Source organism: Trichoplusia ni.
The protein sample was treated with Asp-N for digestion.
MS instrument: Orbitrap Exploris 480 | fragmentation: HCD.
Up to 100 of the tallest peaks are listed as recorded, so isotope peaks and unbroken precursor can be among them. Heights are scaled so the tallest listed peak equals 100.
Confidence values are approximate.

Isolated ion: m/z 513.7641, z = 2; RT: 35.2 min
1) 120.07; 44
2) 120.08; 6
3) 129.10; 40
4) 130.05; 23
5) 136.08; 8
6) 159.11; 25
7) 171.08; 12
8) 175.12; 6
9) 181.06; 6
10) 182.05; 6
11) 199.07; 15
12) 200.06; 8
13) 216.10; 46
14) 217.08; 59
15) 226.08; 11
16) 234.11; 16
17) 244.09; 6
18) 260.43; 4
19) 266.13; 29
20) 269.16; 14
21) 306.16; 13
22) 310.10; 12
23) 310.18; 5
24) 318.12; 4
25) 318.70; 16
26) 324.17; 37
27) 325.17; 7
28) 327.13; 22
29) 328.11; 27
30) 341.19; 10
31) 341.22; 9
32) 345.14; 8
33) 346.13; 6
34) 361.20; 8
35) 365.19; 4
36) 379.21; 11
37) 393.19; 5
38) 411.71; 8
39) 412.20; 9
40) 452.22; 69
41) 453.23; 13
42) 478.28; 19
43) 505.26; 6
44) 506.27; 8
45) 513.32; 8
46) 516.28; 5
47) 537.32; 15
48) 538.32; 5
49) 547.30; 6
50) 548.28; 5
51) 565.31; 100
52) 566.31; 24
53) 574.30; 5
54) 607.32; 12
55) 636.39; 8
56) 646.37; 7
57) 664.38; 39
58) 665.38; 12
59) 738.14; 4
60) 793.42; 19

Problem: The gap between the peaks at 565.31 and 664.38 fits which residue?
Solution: The separation is 99.07, consistent with valine (V) at residue mass 99.07.

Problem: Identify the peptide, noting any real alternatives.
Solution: SVHQLVENT [near certain]

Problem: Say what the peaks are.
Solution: 565.31 b5, 452.22 b4, 217.08 y2-NH3, 216.10 y2-H2O, 120.07 y1, 664.38 b6, 324.17 b3, 266.13 int. HQ, 159.11 a2, 566.31 b5 isotope, 793.42 b7, 478.28 int. VHQL, 234.11 y2, 537.32 a5, 453.23 b4 isotope, 306.16 b3-H2O, 665.38 b6 isotope, 379.21 int. HQL, 226.08 int. EN-H2O, 412.20 y7-NH3++, 341.22 int. QLV, 636.39 a6, 411.71 y7-H2O++, 345.14 y3-H2O, 325.17 b3 isotope, 646.37 b6-H2O, 505.26 precursor-NH3++, 547.30 b5-H2O, 346.13 y3-NH3, 244.09 int. EN, 538.32 a5 isotope, 548.28 b5-NH3, 365.19 int. VHQ

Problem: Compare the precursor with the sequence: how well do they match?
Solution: Calculation gives m/z 513.7644, hence an error of -0.5 ppm.

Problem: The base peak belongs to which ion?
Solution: You are looking at b5 at m/z 565.31, which corresponds to the first 5 residues (SVHQL), charge 1+.